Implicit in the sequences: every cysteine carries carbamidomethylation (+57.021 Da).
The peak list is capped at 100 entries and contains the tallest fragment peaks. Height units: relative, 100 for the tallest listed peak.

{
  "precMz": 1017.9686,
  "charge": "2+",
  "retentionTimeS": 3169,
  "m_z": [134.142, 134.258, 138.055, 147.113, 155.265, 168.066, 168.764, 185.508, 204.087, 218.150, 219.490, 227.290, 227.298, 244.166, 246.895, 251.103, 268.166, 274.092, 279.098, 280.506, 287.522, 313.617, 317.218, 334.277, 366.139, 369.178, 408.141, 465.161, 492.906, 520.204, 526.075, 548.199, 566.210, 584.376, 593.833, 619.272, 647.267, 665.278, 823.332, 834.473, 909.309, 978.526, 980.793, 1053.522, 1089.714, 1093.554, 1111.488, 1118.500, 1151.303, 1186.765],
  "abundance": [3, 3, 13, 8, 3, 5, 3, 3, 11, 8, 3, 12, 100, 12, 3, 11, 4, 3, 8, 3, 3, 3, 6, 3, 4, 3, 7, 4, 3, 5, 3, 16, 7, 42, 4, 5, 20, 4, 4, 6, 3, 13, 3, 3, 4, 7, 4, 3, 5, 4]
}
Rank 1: DYEGTVYNDGSSYPGLVAK (prob. 99%)
Mods: none
Formula: C90H131N21O33
Cleavages seen: 12 of 18
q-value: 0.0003
Organism: Homo sapiens
Explained peaks:
- y(6)+, 584.376
- b(6)-H2O+, 647.267
- b(5)-H2O+, 548.199
- y(10)+, 978.526
- a(2)+, 251.103
- y(2)+, 218.150
- b(2)+, 279.098
- y(1)+, 147.113
- y(11)+, 1093.554
- b(3)+, 408.141
- b(5)+, 566.210
- y(8)+, 834.473
- y(3)+, 317.218
- PGL internal, 268.166
- b(6)+, 665.278
- b(4)+, 465.161

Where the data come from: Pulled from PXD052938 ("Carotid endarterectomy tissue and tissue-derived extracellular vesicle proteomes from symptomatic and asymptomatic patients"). Sample organism: Homo sapiens. Digestion of the proteins employed trypsin. Note that the data were acquired on Orbitrap Exploris 480 with HCD fragmentation.